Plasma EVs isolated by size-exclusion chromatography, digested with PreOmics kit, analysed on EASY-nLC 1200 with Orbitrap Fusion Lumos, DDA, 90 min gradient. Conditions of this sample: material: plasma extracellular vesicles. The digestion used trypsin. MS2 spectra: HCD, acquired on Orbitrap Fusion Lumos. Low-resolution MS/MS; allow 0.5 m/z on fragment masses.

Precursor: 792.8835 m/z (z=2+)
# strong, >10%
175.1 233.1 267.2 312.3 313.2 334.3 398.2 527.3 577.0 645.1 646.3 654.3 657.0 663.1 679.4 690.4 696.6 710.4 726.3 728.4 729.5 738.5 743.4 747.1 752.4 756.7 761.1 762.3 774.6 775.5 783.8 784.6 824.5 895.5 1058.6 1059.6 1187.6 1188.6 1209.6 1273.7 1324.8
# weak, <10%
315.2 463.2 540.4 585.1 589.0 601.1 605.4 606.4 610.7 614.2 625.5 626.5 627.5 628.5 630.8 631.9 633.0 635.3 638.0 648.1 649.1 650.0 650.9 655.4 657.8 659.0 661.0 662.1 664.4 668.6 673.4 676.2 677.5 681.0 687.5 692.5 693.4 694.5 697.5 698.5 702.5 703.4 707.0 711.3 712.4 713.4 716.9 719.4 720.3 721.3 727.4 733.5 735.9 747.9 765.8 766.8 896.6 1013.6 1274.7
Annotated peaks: 175.1 = y1+ +R; 312.3 = y2+ +H; 540.4 = y4+ +LD; 710.4 = y6+ +GL; 824.5 = y7+ +N; 895.5 = y8+ +A; 1058.6 = y9+ +Y; 1187.6 = y10+ +E; 1324.8 = y11+ +H; 663.1 = y11++; 719.4 = y12++ +L; 398.2 = b3+ +M(ox)LH; 527.3 = b4+ +E; 690.4 = b5+ +Y; 1273.7 = b11+; 635.3 = y5-H2O+; 692.5 = y6-H2O+; 693.4 = y6-NH3+; 743.4 = b6-H2O+; 233.1 = a2+; 783.8 = precursor-H2O++; 896.6 = y8+ isotope; 1059.6 = y9+ isotope; 1188.6 = y10+ isotope; 1274.7 = b11+ isotope
Best candidate: M(ox)LHEYANGLLDHR - 0.99
Calculated monoisotopic mass: 1583.7515 Da
Bond coverage: 10 of 12
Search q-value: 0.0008